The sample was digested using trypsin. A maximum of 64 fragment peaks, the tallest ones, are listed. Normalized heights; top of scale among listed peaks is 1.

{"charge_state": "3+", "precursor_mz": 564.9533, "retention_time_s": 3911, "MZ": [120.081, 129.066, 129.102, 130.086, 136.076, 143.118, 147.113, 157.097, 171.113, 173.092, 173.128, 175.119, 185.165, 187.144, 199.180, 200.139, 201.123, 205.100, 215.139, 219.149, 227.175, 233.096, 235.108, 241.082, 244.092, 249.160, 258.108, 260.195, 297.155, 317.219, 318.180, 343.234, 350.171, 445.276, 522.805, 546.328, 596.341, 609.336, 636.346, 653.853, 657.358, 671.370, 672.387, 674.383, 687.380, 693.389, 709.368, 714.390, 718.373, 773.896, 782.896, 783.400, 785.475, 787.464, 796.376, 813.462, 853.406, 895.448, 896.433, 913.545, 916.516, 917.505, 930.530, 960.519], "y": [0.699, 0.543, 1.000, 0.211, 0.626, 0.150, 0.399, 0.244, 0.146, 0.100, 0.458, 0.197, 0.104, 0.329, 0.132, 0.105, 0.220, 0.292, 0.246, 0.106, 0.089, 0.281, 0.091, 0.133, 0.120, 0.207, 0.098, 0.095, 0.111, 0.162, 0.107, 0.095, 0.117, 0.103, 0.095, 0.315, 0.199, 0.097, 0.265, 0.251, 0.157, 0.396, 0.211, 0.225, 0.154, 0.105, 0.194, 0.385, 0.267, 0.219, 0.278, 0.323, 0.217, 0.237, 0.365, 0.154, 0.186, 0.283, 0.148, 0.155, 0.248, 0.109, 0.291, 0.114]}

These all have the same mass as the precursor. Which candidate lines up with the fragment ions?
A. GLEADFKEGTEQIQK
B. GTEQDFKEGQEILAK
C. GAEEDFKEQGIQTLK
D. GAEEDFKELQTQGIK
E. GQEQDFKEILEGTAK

D = GAEEDFKELQTQGIK.

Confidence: high, 99%
What each peak is: y1-H2O at 129.102, imm. F at 120.081, b2 at 129.066, y1 at 147.113, y13++ isotope at 783.400, y5 at 546.328, y13++ at 782.896, y12++ at 718.373, y11++ at 653.853, y8 at 916.516, y7 at 787.464, y6 at 674.383, y13-H2O++ at 773.896, y1-NH3 at 130.086, y10++ at 596.341, y12-H2O++ at 709.368, y3 at 317.219, y6-NH3 at 657.358, y4 at 445.276, b3 at 258.108, y2 at 260.195, y9++ at 522.805